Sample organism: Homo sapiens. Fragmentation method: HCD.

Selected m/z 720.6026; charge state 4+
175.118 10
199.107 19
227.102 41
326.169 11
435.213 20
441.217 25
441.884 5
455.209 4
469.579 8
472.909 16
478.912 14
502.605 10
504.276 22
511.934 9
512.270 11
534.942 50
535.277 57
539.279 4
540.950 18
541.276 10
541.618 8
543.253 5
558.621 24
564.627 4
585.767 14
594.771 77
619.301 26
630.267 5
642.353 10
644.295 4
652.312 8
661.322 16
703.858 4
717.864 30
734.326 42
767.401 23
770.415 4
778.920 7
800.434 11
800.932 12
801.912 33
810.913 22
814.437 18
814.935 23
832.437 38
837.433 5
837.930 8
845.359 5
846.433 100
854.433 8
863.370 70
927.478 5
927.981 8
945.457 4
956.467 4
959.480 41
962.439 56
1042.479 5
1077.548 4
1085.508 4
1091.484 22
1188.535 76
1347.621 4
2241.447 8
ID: M[Oxidation]RNPDRPTHLSLVSAPEVEDDSLER, high, 99%
Modified residues: oxidation on M1
Calculated monoisotopic mass: 2878.3879 Da
Mass error: -2.3 ppm
Explained intensity: 68%
Backbone bonds with an ion: 13 of 24
Source protein: ATP-dependent RNA helicase DHX8 (DHX8, Q14562)
Position in protein: 364-388
Precursor neutral mass: 2878.381 Da
Order not fixed by the main ion series: M1-D5, R6-S11, S22-E24
Assigned peaks:
mz,ion
175.118,y1
504.276,y4
619.301,y5
734.326,y6
863.370,y7
962.439,y8
1091.484,y9
1188.535,y10
594.771,y10²⁺
630.267,b5
661.322,b11²⁺
441.217,b11³⁺
717.864,b12²⁺
478.912,b12³⁺
767.401,b13²⁺
511.934,b13³⁺
810.913,b14²⁺
540.950,b14³⁺
846.433,b15²⁺
564.627,b15³⁺
959.480,b17²⁺
845.359,y7-H2O
585.767,y10-H2O²⁺
652.312,b11-H2O²⁺
801.912,b14-H2O²⁺
837.433,b15-H2O²⁺
199.107,internal PT
227.102,internal PE
326.169,internal PEV
455.209,internal PEVE
512.270,b13³⁺ isotope
837.930,b15-H2O²⁺ isotope